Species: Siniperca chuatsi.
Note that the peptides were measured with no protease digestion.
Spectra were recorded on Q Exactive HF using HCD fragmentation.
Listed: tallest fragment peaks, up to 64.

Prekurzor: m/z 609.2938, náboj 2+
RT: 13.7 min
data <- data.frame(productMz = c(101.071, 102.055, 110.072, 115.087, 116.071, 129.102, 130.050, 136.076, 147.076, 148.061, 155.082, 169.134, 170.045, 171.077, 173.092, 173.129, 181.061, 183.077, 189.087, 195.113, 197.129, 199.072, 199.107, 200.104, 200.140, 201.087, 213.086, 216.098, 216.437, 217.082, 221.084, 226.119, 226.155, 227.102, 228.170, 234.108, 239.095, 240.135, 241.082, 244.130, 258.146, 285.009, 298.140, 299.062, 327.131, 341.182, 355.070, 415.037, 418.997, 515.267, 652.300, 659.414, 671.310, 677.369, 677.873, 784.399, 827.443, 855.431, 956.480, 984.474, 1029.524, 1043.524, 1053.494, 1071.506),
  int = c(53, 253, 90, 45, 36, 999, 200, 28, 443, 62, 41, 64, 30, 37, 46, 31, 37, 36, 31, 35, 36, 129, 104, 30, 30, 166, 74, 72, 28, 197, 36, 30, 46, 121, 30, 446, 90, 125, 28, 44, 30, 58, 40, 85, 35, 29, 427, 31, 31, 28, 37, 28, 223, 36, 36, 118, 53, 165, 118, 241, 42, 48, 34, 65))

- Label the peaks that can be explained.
  101.071 (immonium Q); 102.055 (immonium E); 130.050 (y1-NH3); 147.076 (y1); 183.077 (b2-NH3); 200.104 (b2); 216.098 (y2-H2O); 217.082 (y2-NH3); 234.108 (y2); 671.310 (b6); 784.399 (b7); 855.431 (b8); 956.480 (a9); 984.474 (b9); 1053.494 (b10-H2O); 1071.506 (b10)

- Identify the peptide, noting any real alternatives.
  AQERADIAESQ (99%)